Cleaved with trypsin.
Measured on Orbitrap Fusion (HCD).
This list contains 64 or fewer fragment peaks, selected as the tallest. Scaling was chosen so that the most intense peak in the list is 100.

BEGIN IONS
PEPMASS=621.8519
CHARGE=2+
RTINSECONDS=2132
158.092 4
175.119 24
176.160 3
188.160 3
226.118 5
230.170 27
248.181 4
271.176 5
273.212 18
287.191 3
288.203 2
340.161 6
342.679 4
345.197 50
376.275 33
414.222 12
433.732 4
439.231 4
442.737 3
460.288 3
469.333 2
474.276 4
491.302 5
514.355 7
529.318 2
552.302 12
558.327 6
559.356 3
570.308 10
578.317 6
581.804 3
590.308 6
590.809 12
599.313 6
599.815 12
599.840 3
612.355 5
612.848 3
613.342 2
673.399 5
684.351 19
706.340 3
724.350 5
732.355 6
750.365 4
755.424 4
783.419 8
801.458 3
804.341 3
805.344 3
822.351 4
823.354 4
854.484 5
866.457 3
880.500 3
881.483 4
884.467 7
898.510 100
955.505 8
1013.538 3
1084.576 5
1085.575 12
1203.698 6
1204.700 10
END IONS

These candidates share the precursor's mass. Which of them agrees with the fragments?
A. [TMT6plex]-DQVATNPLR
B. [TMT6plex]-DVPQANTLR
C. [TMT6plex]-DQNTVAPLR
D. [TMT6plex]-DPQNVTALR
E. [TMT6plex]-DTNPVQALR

D fits best.

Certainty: 0.99
Assigned peaks: 158.092 (y1-NH3); 175.119 (y1); 226.118 (internal PQ); 230.170 (intact tag); 271.176 (y2-NH3); 288.203 (y2); 340.161 (internal PQN); 345.197 (b1); 439.231 (internal PQNV); 460.288 (y4); 552.302 (b3-H2O); 559.356 (y5); 570.308 (b3); 612.848 (parent-H2O 2+); 613.342 (parent-NH3 2+); 673.399 (y6); 684.351 (b4); 755.424 (a5); 783.419 (b5); 801.458 (y7); 866.457 (b6-H2O); 880.500 (y8-H2O); 881.483 (y8-NH3); 884.467 (b6); 898.510 (y8); 955.505 (b7)